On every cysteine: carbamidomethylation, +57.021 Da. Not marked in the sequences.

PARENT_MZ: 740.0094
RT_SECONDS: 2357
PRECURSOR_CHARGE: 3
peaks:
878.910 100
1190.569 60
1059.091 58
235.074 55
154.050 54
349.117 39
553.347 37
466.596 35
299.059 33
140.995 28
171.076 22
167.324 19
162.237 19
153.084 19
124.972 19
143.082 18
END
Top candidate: SM[Oxidation]NIEVSNHMQALEDDQIK - 60%
Observed mass: 2217.006 Da
Peaks accounted for: {"b_2-CH4SO+": 171.076, "b_2+": 235.074, "b_3+": 349.117, "y_15++": 878.910, "y_10+": 1190.569}

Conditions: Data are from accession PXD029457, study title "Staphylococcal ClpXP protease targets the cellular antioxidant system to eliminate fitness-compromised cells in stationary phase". Taxon: Staphylococcus aureus. Digestion enzyme: trypsin. Analysis was carried out on Orbitrap Fusion Lumos.